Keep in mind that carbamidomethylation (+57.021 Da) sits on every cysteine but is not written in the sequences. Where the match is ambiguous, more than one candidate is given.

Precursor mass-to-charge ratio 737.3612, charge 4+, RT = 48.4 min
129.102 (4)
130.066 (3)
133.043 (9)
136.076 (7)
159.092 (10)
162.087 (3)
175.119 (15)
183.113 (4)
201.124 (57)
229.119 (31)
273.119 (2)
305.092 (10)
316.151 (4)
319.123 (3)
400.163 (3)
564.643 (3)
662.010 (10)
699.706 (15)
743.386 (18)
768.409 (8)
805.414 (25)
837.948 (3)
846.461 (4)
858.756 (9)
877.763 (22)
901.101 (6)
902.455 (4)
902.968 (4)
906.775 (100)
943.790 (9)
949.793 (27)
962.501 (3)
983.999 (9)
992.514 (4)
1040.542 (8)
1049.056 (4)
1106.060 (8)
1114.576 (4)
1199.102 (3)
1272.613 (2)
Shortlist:
- VESGCWMLYERPNYQGQQYLLRR - 0.99
Mods: only the fixed ones
Calculated monoisotopic mass: 2945.4065 Da
Error: +3.1 ppm
Bonds covered: 11 of 22
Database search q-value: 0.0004
Protein: Gamma-crystallin C (CRYGC, P07315)
Location: 38-60
Neutral mass: 2945.416 Da
Order not shown by the fragments: Y9-E10, P12-R22
Fragment assignments: 906.775 y21³⁺, 201.124 a2, 229.119 b2, 949.793 y22³⁺, 805.414 y18³⁺, 877.763 y20³⁺, 743.386 y17³⁺, 175.119 y1, 699.706 y16³⁺, 662.010 y15³⁺, 305.092 int. SGC, 159.092 immonium W, 983.999 y15-NH3²⁺, 133.043 immonium C(cam), 858.756 y19³⁺, 1040.542 y16-NH3²⁺, 1106.060 y17-NH3²⁺, 768.409 y12²⁺, 136.076 immonium Y, 846.461 y13²⁺, 992.514 y15²⁺, 1114.576 y17²⁺, 1049.056 y16²⁺, 316.151 b3, 1199.102 y18-NH3²⁺, 564.643 y13³⁺, 837.948 y13-NH3²⁺

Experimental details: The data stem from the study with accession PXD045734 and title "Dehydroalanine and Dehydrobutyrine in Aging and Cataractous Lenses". The sample originates from Homo sapiens. The sample: material: lens fiber cells; extract: urea-soluble fraction; lens region: inner nucleus. The peptides result from digestion with trypsin. Mass spectrometer: Q Exactive. Fragmentation method: HCD.